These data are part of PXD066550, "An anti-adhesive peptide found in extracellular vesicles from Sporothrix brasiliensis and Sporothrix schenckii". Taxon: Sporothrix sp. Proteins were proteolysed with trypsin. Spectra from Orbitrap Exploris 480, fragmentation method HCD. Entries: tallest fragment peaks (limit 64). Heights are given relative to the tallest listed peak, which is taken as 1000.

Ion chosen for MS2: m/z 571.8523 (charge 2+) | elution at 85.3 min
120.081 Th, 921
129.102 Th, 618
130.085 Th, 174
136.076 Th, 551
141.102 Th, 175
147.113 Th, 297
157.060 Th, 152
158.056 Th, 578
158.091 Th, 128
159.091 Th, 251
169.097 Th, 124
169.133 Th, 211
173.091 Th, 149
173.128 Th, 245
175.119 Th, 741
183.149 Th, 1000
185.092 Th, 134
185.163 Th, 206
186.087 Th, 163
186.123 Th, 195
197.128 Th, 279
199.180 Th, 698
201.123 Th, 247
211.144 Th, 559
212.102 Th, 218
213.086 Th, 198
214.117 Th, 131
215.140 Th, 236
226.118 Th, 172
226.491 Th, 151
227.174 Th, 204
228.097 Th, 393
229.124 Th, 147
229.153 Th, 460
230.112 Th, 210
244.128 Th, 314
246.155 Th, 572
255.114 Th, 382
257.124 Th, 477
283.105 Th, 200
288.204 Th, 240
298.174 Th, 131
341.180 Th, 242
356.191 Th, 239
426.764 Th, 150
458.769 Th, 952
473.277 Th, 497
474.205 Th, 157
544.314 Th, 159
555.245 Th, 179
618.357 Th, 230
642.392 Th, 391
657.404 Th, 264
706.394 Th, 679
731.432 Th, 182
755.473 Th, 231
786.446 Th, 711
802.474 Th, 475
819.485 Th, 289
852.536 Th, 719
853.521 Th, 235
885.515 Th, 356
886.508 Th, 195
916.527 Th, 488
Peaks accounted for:
158.09  y1-NH3
175.12  y1
199.18  a2
227.17  b2
288.20  y2
458.77  y8(2+)
642.39  y6-CH4SO
706.39  y6
819.49  y7
852.54  y8-CH4SO
916.53  y8
Top hit: LLPLSM[Oxidation]LALR
Posterior probability: 0.99
Modified residues: oxidation on M6; Mass error: +0.7 ppm; Intensity explained: 26%; Bonds covered: 5 of 9